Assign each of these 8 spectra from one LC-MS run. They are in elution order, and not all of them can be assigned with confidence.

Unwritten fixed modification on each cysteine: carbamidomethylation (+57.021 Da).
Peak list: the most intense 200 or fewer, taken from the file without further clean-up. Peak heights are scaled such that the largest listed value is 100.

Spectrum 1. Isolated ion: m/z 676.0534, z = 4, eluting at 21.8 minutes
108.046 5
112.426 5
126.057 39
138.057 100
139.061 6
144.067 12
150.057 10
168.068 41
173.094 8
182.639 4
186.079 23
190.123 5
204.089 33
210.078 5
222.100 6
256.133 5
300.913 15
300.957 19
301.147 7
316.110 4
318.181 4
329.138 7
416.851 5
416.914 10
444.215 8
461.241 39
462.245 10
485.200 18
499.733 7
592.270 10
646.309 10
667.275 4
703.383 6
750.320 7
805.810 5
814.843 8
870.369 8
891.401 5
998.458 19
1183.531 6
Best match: no peptide assigned

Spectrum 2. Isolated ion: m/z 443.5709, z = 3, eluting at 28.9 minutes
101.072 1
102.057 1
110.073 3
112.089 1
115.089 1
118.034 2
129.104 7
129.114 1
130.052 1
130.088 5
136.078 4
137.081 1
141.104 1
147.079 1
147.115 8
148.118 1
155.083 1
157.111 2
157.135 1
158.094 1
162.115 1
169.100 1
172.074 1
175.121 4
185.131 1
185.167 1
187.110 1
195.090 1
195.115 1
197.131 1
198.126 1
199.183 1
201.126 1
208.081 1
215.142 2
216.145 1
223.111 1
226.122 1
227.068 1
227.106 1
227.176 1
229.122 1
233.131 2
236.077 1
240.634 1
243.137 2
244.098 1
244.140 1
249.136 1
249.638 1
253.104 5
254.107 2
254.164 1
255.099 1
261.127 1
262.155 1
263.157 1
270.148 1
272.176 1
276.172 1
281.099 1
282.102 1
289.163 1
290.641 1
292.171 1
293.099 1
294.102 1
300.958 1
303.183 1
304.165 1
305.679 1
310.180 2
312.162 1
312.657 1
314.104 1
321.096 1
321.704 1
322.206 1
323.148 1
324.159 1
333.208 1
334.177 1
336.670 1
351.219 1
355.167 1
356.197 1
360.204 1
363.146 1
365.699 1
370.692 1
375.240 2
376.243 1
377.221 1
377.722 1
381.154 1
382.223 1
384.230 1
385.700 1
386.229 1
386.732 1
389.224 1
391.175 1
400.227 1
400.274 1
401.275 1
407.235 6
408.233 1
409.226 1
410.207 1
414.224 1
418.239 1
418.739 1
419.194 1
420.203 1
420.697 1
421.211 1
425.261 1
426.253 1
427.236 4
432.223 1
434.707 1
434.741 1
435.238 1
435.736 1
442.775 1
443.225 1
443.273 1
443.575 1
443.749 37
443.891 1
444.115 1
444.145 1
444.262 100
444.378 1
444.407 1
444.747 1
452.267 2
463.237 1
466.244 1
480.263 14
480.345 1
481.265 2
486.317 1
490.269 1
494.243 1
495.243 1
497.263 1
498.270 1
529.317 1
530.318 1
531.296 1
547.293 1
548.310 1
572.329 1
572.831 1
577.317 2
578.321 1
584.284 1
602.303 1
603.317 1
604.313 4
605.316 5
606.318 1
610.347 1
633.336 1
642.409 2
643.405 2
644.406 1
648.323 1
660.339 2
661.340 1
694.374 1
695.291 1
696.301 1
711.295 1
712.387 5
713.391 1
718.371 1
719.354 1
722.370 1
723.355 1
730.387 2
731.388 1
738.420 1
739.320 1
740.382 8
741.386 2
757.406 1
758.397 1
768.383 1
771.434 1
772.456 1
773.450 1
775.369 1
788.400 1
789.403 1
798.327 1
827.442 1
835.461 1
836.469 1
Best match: HDQLPGALHNAR
Assignment confidence: about even
Identified fragments:
y1+	175.121
immonium H	110.073
y1-H2O+	157.111
y4+	497.263
y8++	418.239
y4++	249.136
y8+	835.461
b4+	494.243
y3+	360.204
immonium R-NH3	112.089
y7+	738.420
b7+	719.354
b6+	648.323
b3+	381.154
y5+	610.347
immonium Q	101.072
y8++ M+1	418.739
b3-H2O+	363.146
y1-NH3+	158.094
y5++	305.679
b4+ M+1	495.243
y4+ M+1	498.270
y8+ M+1	836.469
a4+	466.244
y4++ M+1	249.638
immonium R	129.114

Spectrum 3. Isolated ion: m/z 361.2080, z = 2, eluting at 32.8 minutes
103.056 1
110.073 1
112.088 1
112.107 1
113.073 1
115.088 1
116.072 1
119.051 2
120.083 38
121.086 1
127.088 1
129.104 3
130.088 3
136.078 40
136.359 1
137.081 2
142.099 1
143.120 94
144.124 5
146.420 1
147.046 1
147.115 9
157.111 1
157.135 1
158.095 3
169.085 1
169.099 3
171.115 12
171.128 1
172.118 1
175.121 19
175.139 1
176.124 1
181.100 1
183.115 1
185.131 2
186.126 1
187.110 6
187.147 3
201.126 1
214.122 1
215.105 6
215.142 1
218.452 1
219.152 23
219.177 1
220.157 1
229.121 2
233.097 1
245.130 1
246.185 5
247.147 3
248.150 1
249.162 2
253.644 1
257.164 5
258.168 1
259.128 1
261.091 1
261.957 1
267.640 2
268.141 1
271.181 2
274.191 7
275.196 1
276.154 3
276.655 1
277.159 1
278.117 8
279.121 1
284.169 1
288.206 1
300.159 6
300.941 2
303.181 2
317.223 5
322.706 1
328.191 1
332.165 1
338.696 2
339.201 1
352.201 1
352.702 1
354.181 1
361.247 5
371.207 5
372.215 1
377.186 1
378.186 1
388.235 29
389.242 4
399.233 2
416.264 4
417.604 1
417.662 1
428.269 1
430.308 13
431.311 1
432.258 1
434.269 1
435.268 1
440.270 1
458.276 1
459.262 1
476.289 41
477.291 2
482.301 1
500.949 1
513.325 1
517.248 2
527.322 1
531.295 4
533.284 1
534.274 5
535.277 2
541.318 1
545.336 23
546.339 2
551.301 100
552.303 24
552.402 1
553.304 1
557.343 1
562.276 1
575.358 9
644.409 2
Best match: no confident match

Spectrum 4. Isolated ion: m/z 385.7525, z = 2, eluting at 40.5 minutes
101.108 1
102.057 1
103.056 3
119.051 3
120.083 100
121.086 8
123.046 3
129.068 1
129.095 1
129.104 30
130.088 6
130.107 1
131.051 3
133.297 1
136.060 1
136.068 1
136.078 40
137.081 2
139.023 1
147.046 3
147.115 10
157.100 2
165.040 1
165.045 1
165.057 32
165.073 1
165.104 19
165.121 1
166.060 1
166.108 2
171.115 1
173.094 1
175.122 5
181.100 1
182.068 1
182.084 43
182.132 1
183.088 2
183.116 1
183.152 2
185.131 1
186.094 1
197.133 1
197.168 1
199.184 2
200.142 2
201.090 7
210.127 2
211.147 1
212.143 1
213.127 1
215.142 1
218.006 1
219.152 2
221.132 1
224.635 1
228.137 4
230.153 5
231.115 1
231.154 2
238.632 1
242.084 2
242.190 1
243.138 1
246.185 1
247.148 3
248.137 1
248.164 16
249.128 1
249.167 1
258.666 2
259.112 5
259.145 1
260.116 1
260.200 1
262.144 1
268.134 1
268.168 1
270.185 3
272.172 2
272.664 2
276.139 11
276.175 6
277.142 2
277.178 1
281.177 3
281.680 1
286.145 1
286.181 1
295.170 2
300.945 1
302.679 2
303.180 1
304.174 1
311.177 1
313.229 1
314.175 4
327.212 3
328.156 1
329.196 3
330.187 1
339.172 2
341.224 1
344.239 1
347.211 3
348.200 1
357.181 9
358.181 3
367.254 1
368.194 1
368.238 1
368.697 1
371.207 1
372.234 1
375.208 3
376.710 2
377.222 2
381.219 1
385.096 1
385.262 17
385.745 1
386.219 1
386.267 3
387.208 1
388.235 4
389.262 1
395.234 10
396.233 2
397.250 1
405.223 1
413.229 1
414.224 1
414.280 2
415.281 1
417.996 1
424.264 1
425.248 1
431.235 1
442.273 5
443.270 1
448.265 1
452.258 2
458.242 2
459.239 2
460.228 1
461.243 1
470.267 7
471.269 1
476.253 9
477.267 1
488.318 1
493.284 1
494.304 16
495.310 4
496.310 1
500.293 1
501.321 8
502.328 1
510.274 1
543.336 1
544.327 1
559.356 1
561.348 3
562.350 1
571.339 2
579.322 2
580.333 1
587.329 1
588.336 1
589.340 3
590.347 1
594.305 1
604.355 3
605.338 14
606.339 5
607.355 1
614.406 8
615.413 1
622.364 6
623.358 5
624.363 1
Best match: unknown

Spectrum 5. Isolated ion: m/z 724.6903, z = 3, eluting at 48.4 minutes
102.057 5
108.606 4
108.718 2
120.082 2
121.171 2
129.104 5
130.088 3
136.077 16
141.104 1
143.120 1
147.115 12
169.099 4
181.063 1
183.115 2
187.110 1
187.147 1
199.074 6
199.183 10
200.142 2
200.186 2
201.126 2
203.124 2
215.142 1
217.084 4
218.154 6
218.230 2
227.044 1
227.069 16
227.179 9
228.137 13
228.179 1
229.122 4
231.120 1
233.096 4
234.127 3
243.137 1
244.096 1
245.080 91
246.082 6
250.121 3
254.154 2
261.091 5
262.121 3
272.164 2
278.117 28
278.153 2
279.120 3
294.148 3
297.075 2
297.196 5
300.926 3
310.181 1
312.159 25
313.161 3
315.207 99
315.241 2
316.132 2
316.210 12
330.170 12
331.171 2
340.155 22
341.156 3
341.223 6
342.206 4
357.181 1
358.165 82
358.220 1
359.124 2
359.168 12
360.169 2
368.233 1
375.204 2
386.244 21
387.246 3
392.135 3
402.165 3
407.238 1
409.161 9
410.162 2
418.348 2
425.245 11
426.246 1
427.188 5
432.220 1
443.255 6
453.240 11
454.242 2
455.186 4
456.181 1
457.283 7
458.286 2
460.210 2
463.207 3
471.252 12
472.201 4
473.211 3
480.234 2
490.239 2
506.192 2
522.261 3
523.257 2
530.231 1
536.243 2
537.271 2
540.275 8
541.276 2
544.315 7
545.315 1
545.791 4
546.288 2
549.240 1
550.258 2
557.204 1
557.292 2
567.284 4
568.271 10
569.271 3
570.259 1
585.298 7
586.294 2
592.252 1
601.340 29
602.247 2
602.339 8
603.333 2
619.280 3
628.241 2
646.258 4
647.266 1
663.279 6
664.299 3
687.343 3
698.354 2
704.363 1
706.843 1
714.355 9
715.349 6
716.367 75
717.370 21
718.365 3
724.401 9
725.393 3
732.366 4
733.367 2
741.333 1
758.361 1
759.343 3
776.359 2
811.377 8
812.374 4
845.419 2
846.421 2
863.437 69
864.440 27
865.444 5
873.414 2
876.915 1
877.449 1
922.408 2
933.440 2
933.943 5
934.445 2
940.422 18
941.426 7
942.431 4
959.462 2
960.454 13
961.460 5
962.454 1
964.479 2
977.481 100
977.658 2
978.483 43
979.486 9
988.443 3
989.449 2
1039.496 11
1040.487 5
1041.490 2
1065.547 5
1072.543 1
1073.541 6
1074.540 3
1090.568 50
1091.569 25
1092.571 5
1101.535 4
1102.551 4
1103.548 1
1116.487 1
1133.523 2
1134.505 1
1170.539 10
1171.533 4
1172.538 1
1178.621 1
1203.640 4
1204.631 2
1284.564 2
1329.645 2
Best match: no peptide assigned

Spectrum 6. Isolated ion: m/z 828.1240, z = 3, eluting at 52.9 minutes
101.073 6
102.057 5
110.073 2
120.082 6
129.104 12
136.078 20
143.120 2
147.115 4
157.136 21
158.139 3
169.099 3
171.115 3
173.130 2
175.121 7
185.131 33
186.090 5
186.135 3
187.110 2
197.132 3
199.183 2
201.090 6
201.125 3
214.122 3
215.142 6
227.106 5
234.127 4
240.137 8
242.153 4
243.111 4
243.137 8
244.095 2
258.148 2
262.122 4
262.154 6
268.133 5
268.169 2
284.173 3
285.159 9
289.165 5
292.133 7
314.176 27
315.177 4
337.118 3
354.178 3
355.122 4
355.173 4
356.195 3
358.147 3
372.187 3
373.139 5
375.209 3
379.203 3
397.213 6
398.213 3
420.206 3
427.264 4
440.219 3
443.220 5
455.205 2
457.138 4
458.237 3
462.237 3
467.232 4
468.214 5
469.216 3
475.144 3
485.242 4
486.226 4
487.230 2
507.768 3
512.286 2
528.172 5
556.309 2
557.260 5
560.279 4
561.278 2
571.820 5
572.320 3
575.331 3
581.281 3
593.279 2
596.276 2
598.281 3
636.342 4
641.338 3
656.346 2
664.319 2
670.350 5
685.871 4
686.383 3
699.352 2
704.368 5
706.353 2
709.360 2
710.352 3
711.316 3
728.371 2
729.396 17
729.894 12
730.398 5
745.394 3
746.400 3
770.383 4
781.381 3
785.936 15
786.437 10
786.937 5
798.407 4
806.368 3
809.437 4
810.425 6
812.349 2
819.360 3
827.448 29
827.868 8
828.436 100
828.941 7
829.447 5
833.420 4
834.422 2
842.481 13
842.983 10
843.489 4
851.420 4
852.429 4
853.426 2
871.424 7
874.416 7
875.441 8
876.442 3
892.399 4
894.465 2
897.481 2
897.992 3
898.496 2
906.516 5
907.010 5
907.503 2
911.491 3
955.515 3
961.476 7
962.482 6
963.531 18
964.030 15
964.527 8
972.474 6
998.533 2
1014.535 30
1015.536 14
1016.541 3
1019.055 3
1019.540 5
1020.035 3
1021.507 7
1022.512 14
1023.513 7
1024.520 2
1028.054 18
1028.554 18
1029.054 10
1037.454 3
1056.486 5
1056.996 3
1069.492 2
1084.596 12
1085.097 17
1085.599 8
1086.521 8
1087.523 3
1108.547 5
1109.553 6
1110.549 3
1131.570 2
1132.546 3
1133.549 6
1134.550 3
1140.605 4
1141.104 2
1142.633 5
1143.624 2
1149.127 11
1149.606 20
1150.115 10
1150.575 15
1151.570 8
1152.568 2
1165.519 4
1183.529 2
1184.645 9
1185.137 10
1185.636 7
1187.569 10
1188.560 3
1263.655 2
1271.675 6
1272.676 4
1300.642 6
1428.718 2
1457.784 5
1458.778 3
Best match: no reliable match

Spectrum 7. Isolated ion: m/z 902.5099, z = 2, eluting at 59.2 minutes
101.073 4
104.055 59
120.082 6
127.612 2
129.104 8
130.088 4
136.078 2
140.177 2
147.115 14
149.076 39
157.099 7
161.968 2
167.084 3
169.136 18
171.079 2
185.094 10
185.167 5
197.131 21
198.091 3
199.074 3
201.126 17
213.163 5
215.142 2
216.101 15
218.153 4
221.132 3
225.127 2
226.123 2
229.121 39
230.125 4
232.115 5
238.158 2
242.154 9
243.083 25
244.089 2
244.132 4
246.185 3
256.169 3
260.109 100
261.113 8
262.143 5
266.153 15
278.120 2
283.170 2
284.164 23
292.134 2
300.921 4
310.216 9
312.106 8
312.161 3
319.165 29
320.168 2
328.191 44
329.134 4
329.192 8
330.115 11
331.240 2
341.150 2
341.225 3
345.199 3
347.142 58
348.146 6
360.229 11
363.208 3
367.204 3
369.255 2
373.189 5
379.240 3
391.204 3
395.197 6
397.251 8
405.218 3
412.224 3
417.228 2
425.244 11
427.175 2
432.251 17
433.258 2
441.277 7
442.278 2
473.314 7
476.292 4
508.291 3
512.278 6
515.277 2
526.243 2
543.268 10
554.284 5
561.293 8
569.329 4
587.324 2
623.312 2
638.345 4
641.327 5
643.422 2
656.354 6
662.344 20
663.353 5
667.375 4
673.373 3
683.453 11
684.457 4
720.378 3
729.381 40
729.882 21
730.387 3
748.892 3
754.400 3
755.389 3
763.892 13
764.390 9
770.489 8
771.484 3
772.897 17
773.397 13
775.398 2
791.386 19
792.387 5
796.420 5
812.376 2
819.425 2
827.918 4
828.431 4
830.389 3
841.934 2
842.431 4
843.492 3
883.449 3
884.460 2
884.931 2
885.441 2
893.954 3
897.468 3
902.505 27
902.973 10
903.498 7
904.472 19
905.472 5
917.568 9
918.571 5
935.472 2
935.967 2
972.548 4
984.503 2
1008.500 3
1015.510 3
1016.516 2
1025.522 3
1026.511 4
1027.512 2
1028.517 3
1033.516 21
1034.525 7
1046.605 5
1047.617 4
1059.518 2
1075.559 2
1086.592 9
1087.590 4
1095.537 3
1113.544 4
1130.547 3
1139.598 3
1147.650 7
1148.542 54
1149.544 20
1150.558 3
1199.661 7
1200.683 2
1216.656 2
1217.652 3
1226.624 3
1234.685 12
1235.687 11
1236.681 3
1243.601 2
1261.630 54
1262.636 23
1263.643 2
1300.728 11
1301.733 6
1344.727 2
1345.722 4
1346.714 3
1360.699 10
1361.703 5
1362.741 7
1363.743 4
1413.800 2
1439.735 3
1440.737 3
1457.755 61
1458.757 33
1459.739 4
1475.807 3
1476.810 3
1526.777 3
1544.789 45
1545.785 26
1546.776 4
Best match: unassigned

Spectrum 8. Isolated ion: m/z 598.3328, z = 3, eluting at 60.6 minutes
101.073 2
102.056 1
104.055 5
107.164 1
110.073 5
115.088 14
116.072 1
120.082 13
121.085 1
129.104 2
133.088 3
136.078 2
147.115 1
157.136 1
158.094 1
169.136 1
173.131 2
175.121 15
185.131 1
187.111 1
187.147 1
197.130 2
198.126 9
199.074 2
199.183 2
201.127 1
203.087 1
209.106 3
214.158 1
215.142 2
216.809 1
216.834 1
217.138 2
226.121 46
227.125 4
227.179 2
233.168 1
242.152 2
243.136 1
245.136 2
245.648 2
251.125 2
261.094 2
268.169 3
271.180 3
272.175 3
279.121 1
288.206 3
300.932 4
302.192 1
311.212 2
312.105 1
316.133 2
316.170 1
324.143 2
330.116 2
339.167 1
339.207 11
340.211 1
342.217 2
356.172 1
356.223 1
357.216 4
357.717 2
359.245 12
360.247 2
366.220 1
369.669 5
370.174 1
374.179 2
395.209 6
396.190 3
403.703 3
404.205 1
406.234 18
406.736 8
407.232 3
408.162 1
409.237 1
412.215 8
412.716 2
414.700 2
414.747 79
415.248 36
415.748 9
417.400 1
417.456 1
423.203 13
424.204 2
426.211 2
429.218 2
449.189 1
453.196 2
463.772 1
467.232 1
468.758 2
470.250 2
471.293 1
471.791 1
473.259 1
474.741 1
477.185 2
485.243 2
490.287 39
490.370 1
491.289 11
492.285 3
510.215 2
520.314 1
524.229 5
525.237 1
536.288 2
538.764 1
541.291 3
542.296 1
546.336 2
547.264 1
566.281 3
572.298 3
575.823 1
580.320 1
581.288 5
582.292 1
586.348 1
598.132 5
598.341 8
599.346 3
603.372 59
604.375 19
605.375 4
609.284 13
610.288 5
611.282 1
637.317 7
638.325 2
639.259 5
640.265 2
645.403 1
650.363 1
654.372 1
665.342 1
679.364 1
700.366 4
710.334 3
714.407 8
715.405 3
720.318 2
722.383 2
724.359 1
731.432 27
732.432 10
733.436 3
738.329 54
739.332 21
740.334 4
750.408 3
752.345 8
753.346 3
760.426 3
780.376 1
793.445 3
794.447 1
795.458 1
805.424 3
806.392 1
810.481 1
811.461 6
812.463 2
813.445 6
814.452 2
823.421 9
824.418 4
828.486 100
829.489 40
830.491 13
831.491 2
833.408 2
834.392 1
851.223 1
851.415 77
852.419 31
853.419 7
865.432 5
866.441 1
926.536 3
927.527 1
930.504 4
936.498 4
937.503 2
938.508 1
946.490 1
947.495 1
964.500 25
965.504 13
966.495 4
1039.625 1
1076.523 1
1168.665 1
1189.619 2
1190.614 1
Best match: no peptide assigned

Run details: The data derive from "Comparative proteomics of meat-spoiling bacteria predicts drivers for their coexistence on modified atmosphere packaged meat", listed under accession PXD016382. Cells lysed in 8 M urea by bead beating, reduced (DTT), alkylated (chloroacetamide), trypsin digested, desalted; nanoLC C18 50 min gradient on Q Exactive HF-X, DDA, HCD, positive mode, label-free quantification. Digestion enzyme: trypsin. Instrument: Q Exactive HF-X (fragmentation by HCD).